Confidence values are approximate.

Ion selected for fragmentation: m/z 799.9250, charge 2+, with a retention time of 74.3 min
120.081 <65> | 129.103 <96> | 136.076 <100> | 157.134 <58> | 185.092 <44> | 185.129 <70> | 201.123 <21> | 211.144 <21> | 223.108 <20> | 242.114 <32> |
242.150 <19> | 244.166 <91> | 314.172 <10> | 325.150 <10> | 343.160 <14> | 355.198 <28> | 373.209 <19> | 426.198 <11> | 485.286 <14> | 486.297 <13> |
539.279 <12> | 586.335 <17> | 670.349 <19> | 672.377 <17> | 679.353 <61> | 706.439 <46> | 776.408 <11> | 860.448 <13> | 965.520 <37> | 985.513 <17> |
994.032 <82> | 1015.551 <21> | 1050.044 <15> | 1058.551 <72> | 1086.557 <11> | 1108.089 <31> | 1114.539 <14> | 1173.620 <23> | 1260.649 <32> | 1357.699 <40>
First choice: GALPSGTTIEWLEPK, probability 99%
Elemental formula: C73H115N17O23
Calculated monoisotopic mass: 1597.8352 Da
Precursor mass error: +0.2 ppm
Source protein: Oxysterol-binding protein-related protein 11 (Osbpl11, Q8CI95)
Protein positions: 290-304
Taxon: Mus musculus
Annotated peaks: 244.166: y2; 373.209: y3; 486.297: y4; 672.377: y5; 1015.551: y8; 1173.620: y10; 1260.649: y11; 1357.699: y12; 679.353: y12++; 242.150: b3; 129.103: y1-H2O; 355.198: y3-H2O; 670.349: y12-H2O++; 242.114: internal-PSG; 343.160: internal-PSGT

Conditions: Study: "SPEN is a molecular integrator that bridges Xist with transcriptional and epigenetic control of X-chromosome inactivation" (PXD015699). This sample is of Mus musculus origin. Experimental condition: material: nuclear extract; extract: GFP-trap immunoprecipitate. Digestion protease: trypsin. Fragment spectra were generated by HCD and measured on Q Exactive HF-X.